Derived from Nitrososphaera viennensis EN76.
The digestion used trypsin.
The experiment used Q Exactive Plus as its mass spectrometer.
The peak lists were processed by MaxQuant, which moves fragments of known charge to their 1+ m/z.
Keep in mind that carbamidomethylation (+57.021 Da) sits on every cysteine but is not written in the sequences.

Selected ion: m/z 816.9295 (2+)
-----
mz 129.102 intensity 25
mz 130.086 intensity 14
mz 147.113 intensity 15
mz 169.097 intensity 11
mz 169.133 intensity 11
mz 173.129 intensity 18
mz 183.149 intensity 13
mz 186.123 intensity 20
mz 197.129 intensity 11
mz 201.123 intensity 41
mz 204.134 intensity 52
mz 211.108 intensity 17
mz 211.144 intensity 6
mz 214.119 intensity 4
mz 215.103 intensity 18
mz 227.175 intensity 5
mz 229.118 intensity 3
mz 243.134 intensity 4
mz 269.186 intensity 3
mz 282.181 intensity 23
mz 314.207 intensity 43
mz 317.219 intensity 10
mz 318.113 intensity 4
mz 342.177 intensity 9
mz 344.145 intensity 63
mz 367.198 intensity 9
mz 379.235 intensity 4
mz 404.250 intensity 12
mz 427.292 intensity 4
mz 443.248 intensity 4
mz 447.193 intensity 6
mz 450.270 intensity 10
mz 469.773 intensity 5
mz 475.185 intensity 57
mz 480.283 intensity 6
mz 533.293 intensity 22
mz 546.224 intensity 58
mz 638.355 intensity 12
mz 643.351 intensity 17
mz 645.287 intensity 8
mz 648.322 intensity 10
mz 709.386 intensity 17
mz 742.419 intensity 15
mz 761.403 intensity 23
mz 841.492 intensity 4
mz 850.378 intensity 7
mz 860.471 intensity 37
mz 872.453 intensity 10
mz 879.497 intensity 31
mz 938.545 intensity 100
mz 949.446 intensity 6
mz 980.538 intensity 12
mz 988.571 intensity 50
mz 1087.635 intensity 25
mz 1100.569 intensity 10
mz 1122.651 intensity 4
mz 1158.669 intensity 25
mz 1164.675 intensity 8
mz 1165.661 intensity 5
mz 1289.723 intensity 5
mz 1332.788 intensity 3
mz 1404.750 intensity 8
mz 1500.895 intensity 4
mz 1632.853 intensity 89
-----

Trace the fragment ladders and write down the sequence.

Since the precursor at m/z 816.9295 has charge 2+, its neutral mass is 1631.844 Da.

y series | from C-terminus | start H2O + H+ (19.018):
y1 147.113: +128.095 = K
y2 204.134: +57.021 = G
y3 317.219: +113.085 = L/I
y4 404.250: +87.031 = S
y5 533.293: +129.043 = E
y6 648.322: +115.029 = D
y7 761.403: +113.081 = L/I
y8 860.471: +99.068 = V
y9 988.571: +128.100 = K
y10 1087.635: +99.064 = V
y11 1158.669: +71.034 = A
y12 1289.723: +131.054 = M
y13 1404.750: +115.027 = D
MH+ minus the last y ion: 228.10 = a gap that could be D + L/I, or E + V, or M + P, or N + N

In the b series, reading runs from the N-terminus and begins at a proton (1.007):
b2 229.118: +228.111 = a gap that could be D + L/I, or E + V, or M + P
b3 344.145: +115.027 = D
b4 475.185: +131.040 = M
b5 546.224: +71.039 = A
b6 645.287: +99.063 = V
b8 872.453: +227.166 = a gap that could be K + V
b10 1100.569: +228.116 = a gap that could be D + L/I, or E + V

The steps fix [228.111 Da]DMAVKVLDESLGK, where a mass stands for residues that they leave open. I and L are not distinguished.

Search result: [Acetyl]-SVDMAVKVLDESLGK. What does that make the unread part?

228.111 = [Acetyl]-SV (calculated 228.111)
The whole peptide comes to 1631.844 Da, against 1631.844 measured.

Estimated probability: 0.99
Fragment assignments: 129.10 y1-H2O | 130.09 y1-NH3 | 147.11 y1 | 186.12 y2-H2O | 201.12 a2 | 204.13 y2 | 211.11 b2-H2O | 215.10 int(VD) | 229.12 b2 | 317.22 y3 | 318.11 int(DMA) | 344.15 b3 | 404.25 y4 | 447.19 a4 | 475.19 b4 | 533.29 y5 | 546.22 b5 | 645.29 b6 | 648.32 y6 | 761.40 y7 | 860.47 y8 | 872.45 b8 | 988.57 y9 | 1087.64 y10 | 1100.57 b10 | 1158.67 y11 | 1289.72 y12 | 1404.75 y13 | 1632.85 precursor